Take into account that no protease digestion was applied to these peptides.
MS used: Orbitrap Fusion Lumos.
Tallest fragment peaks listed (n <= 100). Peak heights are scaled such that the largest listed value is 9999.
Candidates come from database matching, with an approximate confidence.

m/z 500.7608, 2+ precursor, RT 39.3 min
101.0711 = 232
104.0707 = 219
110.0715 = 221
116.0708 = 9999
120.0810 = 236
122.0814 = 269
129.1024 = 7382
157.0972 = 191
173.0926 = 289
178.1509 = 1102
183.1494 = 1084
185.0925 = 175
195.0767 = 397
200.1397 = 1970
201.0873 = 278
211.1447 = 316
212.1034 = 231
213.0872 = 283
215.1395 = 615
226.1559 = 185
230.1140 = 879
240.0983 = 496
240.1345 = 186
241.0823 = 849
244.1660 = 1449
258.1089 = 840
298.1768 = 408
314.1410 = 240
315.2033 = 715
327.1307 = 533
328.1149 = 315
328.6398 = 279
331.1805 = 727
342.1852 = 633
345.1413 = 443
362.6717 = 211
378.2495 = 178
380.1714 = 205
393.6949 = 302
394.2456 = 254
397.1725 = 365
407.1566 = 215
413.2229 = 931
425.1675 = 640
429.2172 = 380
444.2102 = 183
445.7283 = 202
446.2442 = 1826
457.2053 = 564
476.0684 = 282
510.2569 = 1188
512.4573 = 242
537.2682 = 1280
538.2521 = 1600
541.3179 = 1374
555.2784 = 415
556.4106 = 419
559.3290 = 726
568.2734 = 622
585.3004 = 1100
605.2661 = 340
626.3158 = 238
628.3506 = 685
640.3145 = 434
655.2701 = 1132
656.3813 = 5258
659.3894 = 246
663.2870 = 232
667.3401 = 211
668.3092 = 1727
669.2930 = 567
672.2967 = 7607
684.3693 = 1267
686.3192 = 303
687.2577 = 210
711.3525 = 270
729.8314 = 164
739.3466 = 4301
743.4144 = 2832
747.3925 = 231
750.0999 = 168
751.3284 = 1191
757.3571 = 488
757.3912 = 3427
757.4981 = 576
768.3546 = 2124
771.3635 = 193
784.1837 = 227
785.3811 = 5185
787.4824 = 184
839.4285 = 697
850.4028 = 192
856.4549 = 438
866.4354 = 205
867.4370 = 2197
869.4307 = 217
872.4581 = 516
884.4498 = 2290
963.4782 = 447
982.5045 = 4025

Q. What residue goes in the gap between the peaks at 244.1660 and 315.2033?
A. That is a gap of 71.0373, so it matches alanine (A) (residue mass 71.0371).

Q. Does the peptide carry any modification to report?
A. None.

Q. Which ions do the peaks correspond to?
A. a1 (101.07); y1 (116.07); int. SP-CO (157.10); int. PI-CO (183.15); int. SP (185.09); int. AK (200.14); int. PI (211.14); y2-H2O (226.16); a2 (230.11); b2-H2O (240.10); b2-NH3 (241.08); y2 (244.17); b2 (258.11); y3-NH3 (298.18); y3 (315.20); b3-H2O (327.13); b3-NH3 (328.11); int. MAK (331.18); int. PIM (342.19); b3 (345.14); int. PIMA (413.22); b4-NH3 (425.17); y4-NH3 (429.22); y4 (446.24); b5-H2O (537.27); b5-NH3 (538.25); int. PIMAK (541.32); b5 (555.28); y5 (559.33); y6 (656.38); b6-H2O (668.31); b6-NH3 (669.29); b6 (686.32); b7-H2O (739.35); y7 (743.41); b7 (757.36); b8-H2O (867.44); y8 (872.46)

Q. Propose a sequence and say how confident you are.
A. QESPIMAKP [99%]

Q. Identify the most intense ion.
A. Ion: y1. m/z: 116.0708. Corresponds to the last residue (P), charge 1+.

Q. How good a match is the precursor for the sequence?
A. The error is +1.1 ppm, given a calculated m/z of 500.7602.

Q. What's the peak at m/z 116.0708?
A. The m/z 116.0708 peak is y1, meaning the last residue (P), charge 1+.

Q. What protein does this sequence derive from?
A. ADP-ribosylation factor GTPase-activating protein 3 (ARFGAP3, Q9NP61), residues 329 to 337.